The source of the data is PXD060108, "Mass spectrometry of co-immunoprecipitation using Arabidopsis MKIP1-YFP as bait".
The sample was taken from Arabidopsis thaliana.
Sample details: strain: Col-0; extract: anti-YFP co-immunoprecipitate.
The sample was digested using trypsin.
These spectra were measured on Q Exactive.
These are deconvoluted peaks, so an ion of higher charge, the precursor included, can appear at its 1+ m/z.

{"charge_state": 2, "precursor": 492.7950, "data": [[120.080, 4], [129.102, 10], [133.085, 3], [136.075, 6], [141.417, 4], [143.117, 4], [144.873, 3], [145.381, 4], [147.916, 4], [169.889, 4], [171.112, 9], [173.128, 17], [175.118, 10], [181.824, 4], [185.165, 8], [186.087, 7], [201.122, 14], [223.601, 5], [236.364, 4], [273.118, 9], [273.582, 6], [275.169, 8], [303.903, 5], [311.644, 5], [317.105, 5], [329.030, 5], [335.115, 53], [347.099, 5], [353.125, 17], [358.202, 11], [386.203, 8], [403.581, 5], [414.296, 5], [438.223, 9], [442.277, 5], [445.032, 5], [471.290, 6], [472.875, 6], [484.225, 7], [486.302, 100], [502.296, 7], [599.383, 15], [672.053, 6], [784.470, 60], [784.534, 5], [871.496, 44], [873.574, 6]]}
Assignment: LSGQIPLTR 99%
Modifications: none; Formula: C43H77N13O13; Calculated monoisotopic mass: 983.5764 Da; Bonds covered: 5 of 8; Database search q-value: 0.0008; Measured neutral mass: 983.575 Da
Explained peaks:
- y1, 175.118
- y4, 486.302
- y5, 599.383
- y7, 784.470
- y8, 871.496
- b2, 201.122
- b4, 386.203
- a2, 173.128
- int GQ, 186.087
- int SGQ, 273.118